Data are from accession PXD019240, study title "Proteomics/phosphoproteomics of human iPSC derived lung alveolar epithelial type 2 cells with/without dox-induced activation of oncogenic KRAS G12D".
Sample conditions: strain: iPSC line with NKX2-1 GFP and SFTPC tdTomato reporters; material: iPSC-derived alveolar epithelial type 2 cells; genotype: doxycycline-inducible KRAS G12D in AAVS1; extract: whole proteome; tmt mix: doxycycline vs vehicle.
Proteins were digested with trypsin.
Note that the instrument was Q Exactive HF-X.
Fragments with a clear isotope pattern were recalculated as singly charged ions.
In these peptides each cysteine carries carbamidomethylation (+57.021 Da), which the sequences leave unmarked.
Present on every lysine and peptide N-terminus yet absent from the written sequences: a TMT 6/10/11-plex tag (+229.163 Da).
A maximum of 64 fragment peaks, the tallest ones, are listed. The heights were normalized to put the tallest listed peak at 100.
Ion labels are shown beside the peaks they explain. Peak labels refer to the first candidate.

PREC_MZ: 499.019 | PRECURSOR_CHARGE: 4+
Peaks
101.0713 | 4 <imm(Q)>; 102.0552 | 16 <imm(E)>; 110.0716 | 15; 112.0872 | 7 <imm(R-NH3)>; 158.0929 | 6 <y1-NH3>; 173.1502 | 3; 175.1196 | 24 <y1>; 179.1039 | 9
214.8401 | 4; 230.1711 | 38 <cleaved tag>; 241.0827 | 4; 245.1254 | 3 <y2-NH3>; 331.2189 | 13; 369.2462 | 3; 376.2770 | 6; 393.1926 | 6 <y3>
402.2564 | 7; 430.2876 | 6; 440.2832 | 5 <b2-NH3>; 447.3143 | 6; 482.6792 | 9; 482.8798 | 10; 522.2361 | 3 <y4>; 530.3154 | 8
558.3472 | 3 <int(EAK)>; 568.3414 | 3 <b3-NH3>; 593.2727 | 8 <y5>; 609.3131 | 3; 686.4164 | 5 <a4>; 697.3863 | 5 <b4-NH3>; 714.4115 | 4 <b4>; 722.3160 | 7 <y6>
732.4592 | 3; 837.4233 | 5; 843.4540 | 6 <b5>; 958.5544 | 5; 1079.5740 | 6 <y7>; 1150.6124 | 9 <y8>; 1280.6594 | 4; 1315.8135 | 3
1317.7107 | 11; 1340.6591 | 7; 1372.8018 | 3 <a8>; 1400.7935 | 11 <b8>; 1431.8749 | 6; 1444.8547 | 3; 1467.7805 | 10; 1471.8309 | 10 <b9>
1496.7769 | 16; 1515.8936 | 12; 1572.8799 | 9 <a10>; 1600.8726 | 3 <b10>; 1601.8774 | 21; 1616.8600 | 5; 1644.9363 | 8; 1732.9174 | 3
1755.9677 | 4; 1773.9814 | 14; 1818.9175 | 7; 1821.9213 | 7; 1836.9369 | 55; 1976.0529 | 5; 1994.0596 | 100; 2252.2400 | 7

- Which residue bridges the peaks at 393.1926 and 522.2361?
  Gap of 129.0435 observed, consistent with residue mass 129.0426 for glutamate (E).

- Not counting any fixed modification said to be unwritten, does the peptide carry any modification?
  Nope.

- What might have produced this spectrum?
  RAQEEAKEAEMSR, probability 99%

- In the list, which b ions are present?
  b4, b5, b8, b9 and b10.

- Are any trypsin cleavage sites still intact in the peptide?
  The number of missed sites is 2: after R1 and K7.

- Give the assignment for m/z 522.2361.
  mz=522.2361; ion=y4; description=the last 4 residues (EMSR), charge 1+

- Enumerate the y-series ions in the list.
  y1, y3, y4, y5, y6, y7 and y8.